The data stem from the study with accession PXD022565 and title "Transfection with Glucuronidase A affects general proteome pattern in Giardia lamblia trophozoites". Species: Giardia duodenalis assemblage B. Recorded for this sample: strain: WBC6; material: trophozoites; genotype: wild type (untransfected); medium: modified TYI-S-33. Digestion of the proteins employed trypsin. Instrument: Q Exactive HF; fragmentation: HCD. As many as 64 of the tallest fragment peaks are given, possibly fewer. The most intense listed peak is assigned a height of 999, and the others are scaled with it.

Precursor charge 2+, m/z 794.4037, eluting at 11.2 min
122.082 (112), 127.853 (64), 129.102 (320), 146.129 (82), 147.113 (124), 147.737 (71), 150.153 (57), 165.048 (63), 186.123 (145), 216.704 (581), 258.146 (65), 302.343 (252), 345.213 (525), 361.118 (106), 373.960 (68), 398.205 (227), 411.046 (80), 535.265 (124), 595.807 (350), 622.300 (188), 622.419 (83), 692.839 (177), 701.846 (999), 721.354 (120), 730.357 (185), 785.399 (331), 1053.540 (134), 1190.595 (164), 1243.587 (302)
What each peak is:
* 129.10 = y1-H2O
* 147.11 = y1
* 186.12 = b2
* 345.21 = y3
* 398.21 = b4
* 535.27 = b5
* 595.81 = y10^2+
* 622.30 = b11^2+
* 692.84 = y12-H2O^2+
* 701.85 = y12^2+
* 721.35 = b13^2+
* 785.40 = precursor-H2O^2+
* 1053.54 = y9
* 1190.60 = y10
* 1243.59 = b11
Shortlist:
  GKPDHATNRHEPTK (fairly high, 90%)
Modifications: none; Elemental formula: C66H106N24O22; Theoretical neutral mass: 1586.7914 Da; Mass error: +0.9 ppm; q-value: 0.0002; Order taken from the database: G1-K2, P3-D4, A6-E11, P12-T13